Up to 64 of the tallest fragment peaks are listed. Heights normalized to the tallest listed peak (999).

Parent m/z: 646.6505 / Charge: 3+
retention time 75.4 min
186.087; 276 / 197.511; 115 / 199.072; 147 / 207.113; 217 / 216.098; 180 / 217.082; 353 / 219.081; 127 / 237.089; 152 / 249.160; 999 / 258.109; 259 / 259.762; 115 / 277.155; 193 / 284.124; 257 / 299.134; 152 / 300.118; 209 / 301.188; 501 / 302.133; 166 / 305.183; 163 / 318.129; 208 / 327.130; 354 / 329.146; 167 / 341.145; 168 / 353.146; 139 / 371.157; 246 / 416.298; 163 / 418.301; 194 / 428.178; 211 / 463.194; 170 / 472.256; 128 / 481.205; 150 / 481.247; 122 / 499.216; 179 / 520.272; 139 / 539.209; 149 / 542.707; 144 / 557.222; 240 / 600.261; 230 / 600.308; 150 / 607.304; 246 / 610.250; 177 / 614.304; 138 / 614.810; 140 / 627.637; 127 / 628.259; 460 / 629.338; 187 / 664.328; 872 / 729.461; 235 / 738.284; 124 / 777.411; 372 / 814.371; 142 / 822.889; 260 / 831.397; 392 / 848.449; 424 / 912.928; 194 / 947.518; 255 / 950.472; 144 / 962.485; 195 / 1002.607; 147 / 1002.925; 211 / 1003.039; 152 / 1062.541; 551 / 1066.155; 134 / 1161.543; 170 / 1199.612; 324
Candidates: {"LYNANYHDVAIGSSQGTK": "very strong, 99%"}
Modifications: none
Elemental formula: C84H128N24O29
Intensity explained: 39%
Bond coverage: 11 of 17
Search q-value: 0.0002
Protein's organism: Chlorobaculum tepidum
Observed mass: 1936.930 Da
Residues the ladder does not order: N3-Y6, S14-Q15, G16-K18
Ion assignments: 249.160 (a2+) | 277.155 (b2+) | 305.183 (y3+) | 463.194 (int(YNAN)) | 520.272 (y5+) | 600.308 (y12++) | 607.304 (y6+) | 664.328 (y7+) | 777.411 (y8+) | 822.889 (y16-NH3++) | 831.397 (y16++) | 848.449 (y9+) | 912.928 (y17++) | 947.518 (y10+) | 1062.541 (y11+) | 1161.543 (b10+) | 1199.612 (y12+)

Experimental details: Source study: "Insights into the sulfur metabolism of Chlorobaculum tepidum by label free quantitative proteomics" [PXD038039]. The sample comes from Chlorobaculum tepidum TLS. Digest: trypsin. The experiment used HCD for fragmentation.